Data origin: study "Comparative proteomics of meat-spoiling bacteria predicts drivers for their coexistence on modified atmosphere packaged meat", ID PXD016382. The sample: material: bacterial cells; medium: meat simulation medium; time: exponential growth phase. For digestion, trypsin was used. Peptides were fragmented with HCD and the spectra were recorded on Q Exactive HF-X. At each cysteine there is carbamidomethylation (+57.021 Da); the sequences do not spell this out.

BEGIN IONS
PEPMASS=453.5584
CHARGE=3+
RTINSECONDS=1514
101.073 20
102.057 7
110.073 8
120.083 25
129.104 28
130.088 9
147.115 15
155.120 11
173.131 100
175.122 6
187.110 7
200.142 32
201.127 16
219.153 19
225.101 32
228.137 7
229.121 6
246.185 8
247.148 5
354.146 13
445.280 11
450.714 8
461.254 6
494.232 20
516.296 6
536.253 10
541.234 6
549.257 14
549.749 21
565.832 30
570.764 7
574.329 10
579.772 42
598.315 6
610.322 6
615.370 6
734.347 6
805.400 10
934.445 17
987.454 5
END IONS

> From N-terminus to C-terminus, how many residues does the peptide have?
Peptide length = 12 residues.

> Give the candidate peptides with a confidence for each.
SISHEACEAQVK, probability 99%

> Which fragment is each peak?
101.073 imm Q, 102.057 imm E, 110.073 imm H, 129.104 y1-H2O, 130.088 y1-NH3, 147.115 y1, 173.131 a2, 200.142 internal-QV-CO, 201.127 b2, 225.101 internal-SH, 228.137 internal-QV, 246.185 y2, 354.146 internal-SHE, 445.280 y4, 536.253 y9(2+), 570.764 y10-H2O(2+), 574.329 y5, 579.772 y10(2+), 805.400 y7, 934.445 y8